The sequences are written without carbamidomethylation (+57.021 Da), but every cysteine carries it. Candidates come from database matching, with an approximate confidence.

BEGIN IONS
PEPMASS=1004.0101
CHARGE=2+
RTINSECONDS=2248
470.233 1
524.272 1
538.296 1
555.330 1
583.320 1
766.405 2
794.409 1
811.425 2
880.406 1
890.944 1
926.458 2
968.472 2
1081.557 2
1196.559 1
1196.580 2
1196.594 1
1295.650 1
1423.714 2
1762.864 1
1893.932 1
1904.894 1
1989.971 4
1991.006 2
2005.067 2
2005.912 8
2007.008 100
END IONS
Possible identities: {"INQNIEVDLSDGGKEFTK": "very likely, 90%"}
Mods: none; Molecular formula: C86H139N23O32; Precursor mass error: +5.0 ppm; Share of listed intensity explained: 83%; Cleavages seen: 9 of 17; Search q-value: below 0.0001; Precursor neutral mass: 2006.006 Da; Residues whose order the peaks leave open: N2-N4, S10-D11, G12-K14, E15-K18
Explained peaks: b4 470.233, y4 524.272, b5 583.320, y7 766.405, b7-NH3 794.409, b7 811.425, b8 926.458, y9 968.472, y10 1081.557, y11 1196.580, y12 1295.650, y16-NH3 1762.864, y17 1893.932, prec 2007.008

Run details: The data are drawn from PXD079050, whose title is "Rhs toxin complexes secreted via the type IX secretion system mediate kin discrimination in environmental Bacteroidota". This sample is of Chryseobacterium nematophagum origin. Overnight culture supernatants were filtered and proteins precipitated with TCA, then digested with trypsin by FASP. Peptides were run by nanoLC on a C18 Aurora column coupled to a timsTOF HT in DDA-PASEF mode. Recorded for this sample: material: culture supernatant (secreted proteins); time: overnight culture; extract: TCA precipitation. The protease here was trypsin. MS/MS acquired on timsTOF HT.